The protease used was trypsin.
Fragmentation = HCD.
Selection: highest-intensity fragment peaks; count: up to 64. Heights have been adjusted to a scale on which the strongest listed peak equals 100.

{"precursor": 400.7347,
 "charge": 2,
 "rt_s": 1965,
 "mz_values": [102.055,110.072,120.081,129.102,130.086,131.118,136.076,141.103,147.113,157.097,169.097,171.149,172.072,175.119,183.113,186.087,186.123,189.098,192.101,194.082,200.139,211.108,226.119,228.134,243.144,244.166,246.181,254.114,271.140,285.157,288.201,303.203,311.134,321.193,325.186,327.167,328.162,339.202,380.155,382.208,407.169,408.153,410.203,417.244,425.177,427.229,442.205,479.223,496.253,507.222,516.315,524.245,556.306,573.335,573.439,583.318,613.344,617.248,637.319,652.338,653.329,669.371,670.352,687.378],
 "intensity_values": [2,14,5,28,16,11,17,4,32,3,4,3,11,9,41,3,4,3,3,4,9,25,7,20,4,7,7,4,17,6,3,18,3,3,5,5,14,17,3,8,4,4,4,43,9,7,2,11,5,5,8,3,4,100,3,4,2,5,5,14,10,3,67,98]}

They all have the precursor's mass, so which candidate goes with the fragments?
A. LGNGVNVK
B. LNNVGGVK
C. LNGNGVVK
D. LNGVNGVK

Final answer: D, LNGVNGVK.

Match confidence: near certain, 99%
Assignments: y1-H2O 129.102; y1-NH3 130.086; y1 147.113; GV internal 157.097; NG internal 172.072; a2 200.139; b2-NH3 211.108; b2 228.134; y2 246.181; NGV internal 271.140; b3 285.157; y3 303.203; GVNG internal 328.162; y4 417.244; y5 516.315; y6-NH3 556.306; y6 573.335; y7-NH3 670.352; y7 687.378